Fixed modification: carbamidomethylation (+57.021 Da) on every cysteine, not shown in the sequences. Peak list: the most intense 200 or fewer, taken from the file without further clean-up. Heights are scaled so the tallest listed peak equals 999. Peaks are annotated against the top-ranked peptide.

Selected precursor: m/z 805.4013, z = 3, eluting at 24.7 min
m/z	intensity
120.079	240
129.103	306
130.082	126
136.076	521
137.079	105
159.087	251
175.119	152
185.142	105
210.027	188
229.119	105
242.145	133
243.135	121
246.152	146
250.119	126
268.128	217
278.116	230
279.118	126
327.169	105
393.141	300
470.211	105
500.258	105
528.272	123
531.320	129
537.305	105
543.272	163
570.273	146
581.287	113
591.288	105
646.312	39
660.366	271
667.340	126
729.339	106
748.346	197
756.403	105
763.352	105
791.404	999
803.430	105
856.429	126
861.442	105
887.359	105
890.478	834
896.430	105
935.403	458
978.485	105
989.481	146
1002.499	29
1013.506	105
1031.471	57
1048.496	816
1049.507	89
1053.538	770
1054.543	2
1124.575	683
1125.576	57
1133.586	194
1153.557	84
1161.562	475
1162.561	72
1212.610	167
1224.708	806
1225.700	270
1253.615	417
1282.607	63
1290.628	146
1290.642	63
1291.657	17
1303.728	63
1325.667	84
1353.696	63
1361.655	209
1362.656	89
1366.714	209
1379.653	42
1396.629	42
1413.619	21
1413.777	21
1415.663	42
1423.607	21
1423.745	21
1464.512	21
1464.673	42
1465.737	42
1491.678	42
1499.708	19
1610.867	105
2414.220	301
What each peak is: 136.076 (immonium Y); 137.079 (immonium Y M+1); 175.119 (y1); 229.119 (internal DL); 243.135 (internal IE); 250.119 (a2); 278.116 (b2); 393.141 (b3); 531.320 (y4); 581.287 (b10++); 660.366 (y5); 763.352 (b6); 791.404 (y6); 890.478 (y7); 935.403 (b8); 1031.471 (b9-NH3); 1048.496 (b9); 1049.507 (b9 M+1); 1053.538 (y8); 1054.543 (y8 M+1); 1124.575 (y9); 1125.576 (y9 M+1); 1133.586 (a10); 1161.562 (b10); 1162.561 (b10 M+1); 1253.615 (y10); 1290.628 (b11); 1361.655 (b12); 1362.656 (b12 M+1); 1366.714 (y11)
What it could be: {"YNDLKEGDIIEAYVMEEVKR": 0.99}
Formula: C106H168N26O36S
Mass error: -0.6 ppm
Protein: Translation initiation factor IF-2 (infB, A0AB36U0H7)
Position in protein: 669-688
Precursor neutral mass: 2413.182 Da

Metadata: Source species: Bacillus thuringiensis. Enzyme used for proteolysis: trypsin. Instrument | TripleTOF 6600.